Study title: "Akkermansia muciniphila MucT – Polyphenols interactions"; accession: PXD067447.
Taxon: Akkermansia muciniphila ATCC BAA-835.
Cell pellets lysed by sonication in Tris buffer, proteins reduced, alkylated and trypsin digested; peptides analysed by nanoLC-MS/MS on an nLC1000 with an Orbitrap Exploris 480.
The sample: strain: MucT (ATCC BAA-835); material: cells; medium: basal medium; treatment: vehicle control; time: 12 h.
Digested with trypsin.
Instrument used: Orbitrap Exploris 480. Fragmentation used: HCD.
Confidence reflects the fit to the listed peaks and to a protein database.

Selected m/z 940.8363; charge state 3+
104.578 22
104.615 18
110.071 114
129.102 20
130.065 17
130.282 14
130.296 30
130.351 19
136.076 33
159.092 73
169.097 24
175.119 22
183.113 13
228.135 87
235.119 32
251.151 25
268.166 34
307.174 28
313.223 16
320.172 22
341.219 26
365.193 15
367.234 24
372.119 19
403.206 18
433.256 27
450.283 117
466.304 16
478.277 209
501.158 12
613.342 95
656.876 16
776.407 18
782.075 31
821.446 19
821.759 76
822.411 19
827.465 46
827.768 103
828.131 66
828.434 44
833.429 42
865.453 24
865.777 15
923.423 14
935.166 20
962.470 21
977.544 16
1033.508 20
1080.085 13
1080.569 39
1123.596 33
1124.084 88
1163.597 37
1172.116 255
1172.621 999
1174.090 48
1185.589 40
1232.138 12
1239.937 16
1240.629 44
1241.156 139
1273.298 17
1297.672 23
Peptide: GAVIHPSGGEFDVLEIQGNRLTAGAGVR - 0.90
PTMs: none | Calculated mass: 2819.4678 Da | Error: +6.8 ppm | Explained intensity: 31% | Source protein: Multifunctional fusion protein (murB, B2UPW2) | Protein positions: 539-566 | Observed mass: 2819.487 Da
Ion assignments: y1 at 175.119; y13(2+) at 656.876; y23(2+) at 1172.116; y24(2+) at 1240.629; b3 at 228.135; b4 at 341.219; b5 at 478.277; b9 at 776.407; y7-H2O at 613.342; y7-H2O(2+) at 307.174; y23-NH3(2+) at 1163.597; a4 at 313.223; a5 at 450.283; int HP at 235.119; int IH at 251.151; immonium H at 110.071